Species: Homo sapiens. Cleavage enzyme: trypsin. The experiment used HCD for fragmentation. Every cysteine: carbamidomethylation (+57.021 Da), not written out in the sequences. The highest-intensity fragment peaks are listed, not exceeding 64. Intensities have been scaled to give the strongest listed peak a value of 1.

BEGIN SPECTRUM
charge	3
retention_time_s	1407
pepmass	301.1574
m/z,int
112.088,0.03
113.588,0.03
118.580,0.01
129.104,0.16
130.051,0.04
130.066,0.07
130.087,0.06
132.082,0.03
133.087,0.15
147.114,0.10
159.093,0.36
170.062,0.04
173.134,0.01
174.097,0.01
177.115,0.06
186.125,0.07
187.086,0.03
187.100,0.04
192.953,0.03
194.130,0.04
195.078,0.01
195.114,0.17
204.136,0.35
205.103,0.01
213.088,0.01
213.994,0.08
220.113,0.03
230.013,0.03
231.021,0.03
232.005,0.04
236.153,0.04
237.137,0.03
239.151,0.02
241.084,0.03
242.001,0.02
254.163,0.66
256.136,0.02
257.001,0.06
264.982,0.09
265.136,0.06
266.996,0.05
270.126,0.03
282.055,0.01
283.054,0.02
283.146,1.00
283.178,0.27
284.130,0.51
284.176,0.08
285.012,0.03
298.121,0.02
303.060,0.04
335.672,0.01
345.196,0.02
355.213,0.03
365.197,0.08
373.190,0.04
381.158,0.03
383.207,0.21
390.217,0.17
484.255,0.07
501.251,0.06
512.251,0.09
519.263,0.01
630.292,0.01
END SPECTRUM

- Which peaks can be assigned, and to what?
  y1 +K 147.114
y2 +G 204.136
y3 +W 390.217
y4 +E 519.263
b2 +RP 254.163
b3 +E 383.207
b4 +E 512.251
y1-H2O 129.104
y1-NH3 130.087
y2-H2O 186.125
y3-NH3 373.190
y3-NH3 2+ 187.100
y4-H2O 501.251
y5-H2O 630.292
b2-H2O 236.153
b2-NH3 237.137
b2-H2O 2+ 118.580
b3-H2O 365.197
a3 355.213
a4 484.255
imm(R-NH3) 112.088
imm(W) 159.093

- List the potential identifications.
  #1 RPEEWGK | 99%

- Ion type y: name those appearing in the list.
  y1, y2, y3 and y4.

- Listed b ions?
  b2, b3 and b4.

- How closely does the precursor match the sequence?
  theoretical_mz=301.1557; error=+5.5 ppm.